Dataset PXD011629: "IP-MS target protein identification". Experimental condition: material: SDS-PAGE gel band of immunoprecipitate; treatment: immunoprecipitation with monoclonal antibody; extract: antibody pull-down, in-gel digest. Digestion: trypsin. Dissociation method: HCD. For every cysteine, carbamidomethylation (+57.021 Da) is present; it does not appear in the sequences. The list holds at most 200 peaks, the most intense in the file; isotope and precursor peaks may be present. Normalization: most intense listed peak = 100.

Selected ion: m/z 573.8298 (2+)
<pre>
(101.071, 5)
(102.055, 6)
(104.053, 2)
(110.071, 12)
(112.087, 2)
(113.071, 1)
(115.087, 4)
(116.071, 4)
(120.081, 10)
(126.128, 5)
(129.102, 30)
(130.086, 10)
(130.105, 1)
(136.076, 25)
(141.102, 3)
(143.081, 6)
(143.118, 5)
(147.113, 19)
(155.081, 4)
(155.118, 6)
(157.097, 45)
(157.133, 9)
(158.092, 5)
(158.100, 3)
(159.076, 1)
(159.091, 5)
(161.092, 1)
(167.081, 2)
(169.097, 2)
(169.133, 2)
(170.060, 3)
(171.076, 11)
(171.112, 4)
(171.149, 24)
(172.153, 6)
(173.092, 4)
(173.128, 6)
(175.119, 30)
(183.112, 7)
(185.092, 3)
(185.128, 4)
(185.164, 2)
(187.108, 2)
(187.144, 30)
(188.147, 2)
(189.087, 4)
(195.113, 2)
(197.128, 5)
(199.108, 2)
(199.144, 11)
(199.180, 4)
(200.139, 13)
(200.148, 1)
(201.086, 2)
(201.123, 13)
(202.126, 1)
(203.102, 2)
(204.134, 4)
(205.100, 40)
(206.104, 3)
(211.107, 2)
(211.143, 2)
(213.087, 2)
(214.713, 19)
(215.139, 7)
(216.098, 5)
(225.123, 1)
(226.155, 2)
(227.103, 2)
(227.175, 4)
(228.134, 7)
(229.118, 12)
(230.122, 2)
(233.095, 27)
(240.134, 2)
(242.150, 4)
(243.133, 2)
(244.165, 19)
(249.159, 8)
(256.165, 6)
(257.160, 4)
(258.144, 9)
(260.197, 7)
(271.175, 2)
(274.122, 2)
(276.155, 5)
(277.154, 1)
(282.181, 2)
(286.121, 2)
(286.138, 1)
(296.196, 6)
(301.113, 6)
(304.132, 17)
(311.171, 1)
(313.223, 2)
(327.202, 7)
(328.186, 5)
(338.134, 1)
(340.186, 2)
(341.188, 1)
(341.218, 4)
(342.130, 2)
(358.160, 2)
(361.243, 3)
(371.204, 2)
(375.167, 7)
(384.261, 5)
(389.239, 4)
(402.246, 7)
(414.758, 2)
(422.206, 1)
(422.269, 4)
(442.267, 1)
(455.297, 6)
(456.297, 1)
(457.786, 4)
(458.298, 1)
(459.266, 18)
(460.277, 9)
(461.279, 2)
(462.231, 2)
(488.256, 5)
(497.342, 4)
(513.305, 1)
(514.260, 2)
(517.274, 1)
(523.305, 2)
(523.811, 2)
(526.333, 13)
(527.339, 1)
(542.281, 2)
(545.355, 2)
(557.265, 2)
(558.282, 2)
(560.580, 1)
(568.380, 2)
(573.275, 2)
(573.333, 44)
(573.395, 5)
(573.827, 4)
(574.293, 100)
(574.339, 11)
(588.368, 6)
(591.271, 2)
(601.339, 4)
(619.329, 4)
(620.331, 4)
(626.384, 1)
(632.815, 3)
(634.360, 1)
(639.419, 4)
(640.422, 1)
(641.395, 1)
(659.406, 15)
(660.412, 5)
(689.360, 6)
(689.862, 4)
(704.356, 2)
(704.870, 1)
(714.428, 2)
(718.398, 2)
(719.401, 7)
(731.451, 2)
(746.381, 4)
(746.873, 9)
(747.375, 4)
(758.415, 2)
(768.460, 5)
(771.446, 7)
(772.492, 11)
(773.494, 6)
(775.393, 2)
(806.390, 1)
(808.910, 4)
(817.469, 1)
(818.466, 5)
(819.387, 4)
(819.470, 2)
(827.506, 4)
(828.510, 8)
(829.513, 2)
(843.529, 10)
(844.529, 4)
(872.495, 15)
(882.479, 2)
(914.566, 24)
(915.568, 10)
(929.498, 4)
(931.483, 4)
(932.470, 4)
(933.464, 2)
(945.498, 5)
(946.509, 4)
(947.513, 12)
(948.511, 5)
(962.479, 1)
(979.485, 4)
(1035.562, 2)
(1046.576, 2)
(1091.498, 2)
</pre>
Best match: TMAALAKAIEK
Confidence: 99%
Close rivals: none
Error: -2.4 ppm; Explained intensity: 27%; Order not fixed by the main ion series: none
Fragment assignments:
- 205.100: a2
- 129.102: y1-H2O
- 233.095: b2
- 914.566: y9
- 147.113: y1
- 304.132: b3
- 659.406: y6
- 772.492: y7
- 130.086: y1-NH3
- 843.529: y8
- 915.568: y9 iso1
- 460.277: y4
- 258.144: y2-H2O
- 327.202: AALA internal
- 375.167: b4
- 588.368: y5
- 102.055: imm(E)
- 256.165: AAL internal
- 773.494: y7 iso1
- 488.256: b5
- 384.261: ALAK internal
- 276.155: y2
- 660.412: y6 iso1
- 844.529: y8 iso1
- 457.786: y9++
- 422.269: y8++
- 389.239: y3
- 573.827: p++
- 206.104: a2 iso1
- 274.122: MAA internal
- 523.305: y10++
- 371.204: b8-NH3++
- 523.811: y10++ iso1
- 104.053: imm(M)
- 758.415: b8
- 313.223: LAK internal
- 286.121: b3-H2O
- 271.175: AKA internal
- 461.279: y4 iso1
- 130.105: y1-H2O iso1
- 442.267: y4-H2O
- 641.395: y6-H2O
Looks chimeric with: LYTGLIQGQR [z=2] - y1 175.119, b2 277.154, y5 601.339, y6 714.428, y7 771.446, y8 872.495, y9 1035.562